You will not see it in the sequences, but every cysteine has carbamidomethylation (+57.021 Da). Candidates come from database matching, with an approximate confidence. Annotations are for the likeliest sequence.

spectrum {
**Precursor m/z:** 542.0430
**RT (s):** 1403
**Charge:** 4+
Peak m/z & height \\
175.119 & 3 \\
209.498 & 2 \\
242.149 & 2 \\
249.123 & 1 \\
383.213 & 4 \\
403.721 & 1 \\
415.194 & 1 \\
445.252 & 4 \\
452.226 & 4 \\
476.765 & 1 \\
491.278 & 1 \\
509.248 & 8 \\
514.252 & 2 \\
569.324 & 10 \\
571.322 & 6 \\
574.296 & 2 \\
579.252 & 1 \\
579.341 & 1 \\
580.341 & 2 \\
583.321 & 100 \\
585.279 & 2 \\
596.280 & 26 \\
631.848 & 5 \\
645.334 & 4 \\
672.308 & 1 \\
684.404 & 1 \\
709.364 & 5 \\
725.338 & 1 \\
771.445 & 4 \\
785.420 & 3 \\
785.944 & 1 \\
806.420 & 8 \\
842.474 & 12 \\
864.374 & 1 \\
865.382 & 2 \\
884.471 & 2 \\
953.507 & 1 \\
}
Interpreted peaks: 175.119 (y_1 +R) | 452.226 (y_4 +GGY) | 509.248 (y_5 +G) | 596.280 (y_6 +S) | 709.364 (y_7 +I) | 806.420 (y_8 +P) | 415.194 (b_3 +REE) | 491.278 (b_8^2) | 583.321 (b_10^2 +P[+15.9949]A) | 631.848 (b_11^2 +P) | 579.252 (y_6-NH3) | 249.123 (b_4-NH3^2)
Peptide call: REEVPTLRP[+15.9949]APPPISGGGYR
Reliability: 0.65
Next best: REEVP[+15.9949]TLRPAPPPISGGGYR [0.05]
The fragments leave the site open.
Neutral mass: 2164.143 Da

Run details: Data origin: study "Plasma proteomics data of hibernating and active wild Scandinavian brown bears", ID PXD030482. This sample is of Ursus arctos arctos origin. The sample: material: blood plasma (EDTA); extract: 50K MWCO filter permeate. The digest was prepared with trypsin. Recorded with HCD fragmentation (instrument: Q Exactive HF).